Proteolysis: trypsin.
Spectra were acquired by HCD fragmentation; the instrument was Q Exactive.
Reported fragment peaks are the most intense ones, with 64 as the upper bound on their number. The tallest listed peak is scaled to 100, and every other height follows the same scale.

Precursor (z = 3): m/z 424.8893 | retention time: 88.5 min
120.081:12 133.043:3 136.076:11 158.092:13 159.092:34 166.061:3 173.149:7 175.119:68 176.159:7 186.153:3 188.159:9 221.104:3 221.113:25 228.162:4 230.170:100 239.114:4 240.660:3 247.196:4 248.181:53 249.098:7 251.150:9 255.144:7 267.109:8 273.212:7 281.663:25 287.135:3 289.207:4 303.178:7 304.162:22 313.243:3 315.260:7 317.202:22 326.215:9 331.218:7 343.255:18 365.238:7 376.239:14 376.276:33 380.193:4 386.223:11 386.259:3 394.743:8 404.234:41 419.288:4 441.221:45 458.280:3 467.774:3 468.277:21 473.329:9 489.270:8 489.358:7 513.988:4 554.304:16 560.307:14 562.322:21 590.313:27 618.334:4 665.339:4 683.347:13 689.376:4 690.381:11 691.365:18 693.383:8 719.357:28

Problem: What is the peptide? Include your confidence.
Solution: [TMT6plex]-SSWEIHER (confidence 99%)

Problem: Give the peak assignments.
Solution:
- 158.092: y1-NH3
- 159.092: W immonium
- 175.119: y1
- 221.113: y3^2
- 230.170: tag ion
- 239.114: internal HE-CO
- 249.098: internal HE-H2O
- 251.150: internal IH
- 267.109: internal HE
- 287.135: y2-NH3
- 289.207: a1
- 304.162: y2
- 317.202: b1
- 376.239: a2
- 380.193: internal EIH
- 386.223: b2-H2O
- 404.234: b2
- 441.221: y3
- 554.304: y4
- 562.322: a3
- 590.313: b3
- 665.339: y5-H2O
- 683.347: y5
- 691.365: a4
- 719.357: b4

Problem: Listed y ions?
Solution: y1, y2, y3, y4 and y5.